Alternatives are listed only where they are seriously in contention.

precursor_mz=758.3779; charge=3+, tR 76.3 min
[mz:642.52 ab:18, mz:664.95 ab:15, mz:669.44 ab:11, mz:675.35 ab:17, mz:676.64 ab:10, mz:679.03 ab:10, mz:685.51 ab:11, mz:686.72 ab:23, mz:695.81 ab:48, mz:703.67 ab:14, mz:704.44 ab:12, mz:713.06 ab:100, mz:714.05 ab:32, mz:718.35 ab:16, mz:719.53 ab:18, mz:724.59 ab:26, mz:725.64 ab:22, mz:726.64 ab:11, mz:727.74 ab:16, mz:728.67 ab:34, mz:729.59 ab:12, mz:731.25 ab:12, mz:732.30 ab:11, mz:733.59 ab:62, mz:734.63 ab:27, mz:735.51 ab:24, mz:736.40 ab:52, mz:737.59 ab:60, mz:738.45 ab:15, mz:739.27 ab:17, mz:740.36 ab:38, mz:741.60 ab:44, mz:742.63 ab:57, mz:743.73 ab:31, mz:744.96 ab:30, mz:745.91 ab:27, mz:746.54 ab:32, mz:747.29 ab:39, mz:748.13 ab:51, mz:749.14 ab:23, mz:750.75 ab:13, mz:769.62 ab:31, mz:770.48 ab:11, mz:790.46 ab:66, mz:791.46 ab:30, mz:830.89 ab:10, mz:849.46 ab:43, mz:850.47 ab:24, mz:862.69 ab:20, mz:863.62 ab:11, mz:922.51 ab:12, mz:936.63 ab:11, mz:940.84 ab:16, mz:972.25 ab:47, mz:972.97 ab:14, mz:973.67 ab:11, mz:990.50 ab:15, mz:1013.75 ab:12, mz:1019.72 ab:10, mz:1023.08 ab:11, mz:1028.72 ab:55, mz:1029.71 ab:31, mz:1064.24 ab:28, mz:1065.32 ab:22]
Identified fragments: y6 (675.35), y7 +D (790.46), y9 +SI (990.50), y12²⁺ +EAM[Oxidation] (669.44), y13²⁺ +S (713.06), y14²⁺ +I (769.62), y16²⁺ +SV (862.69), b7 (736.40), b8 +I (849.46), b9 +S (936.63), b12²⁺ +EAM[Oxidation] (642.52), b14²⁺ +SI (742.63), b17²⁺ +DMN (922.51), b18²⁺ +V (972.25), b19²⁺ +L (1028.72), b20²⁺ +A (1064.24), y7 isotope (791.46), b8 isotope (850.47)
Match: YGDTLSVISEAM[Oxidation]SIDMNVLAK
Estimated confidence: strong
Modified residues: oxidation on M12; Cleavages seen: 11 of 20; Order not fixed by the main ion series: Y1-L5, S6-V7, E10-M12, S13-I14, M16-N17

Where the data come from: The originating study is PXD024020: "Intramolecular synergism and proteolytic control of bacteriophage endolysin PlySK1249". Species listed for the study: Streptococcus agalactiae FSL S3-026 and Streptococcus dysgalactiae subsp. equisimilis SK1249. The protein sample was treated with trypsin for digestion. Expect fragment mass errors of up to 0.5 m/z.